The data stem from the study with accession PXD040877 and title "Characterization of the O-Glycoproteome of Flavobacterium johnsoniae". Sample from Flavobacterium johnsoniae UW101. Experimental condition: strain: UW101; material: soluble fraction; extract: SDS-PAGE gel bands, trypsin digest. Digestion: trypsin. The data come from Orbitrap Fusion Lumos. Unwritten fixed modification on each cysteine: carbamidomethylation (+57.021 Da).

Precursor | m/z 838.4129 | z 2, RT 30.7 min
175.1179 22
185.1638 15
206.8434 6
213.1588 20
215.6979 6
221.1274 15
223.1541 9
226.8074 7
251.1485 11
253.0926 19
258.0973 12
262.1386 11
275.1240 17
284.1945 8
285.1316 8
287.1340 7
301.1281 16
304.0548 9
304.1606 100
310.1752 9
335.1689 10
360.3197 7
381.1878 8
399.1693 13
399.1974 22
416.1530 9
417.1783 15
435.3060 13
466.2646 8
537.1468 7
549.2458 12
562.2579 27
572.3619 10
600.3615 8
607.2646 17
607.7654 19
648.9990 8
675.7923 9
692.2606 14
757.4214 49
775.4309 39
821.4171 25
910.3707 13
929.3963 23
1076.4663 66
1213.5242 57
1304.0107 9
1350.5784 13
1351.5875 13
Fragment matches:
y1: 175.1179
y2: 304.1606
y7: 929.3963
y8: 1076.4663
y9: 1213.5242
y9 2+: 607.2646
y10: 1350.5784
y10 2+: 675.7923
b2: 213.1588
b5: 600.3615
y2-NH3: 287.1340
a2: 185.1638
a5: 572.3619
int. IH-CO: 223.1541
int. IH: 251.1485
int. HH: 275.1240
int. HF: 285.1316
y9 2+ isotope: 607.7654
y10 isotope: 1351.5875
Best hit: VLIHHFM[+31.9898]LFSDER (85%)
PTMs: dioxidation on M7
Intensity explained: 51%
Cleavages seen: 7 of 12
Protein: DNA-directed RNA polymerase subunit alpha (rpoA, A5FN15)
Residues: 220-232
Neutral mass: 1674.811 Da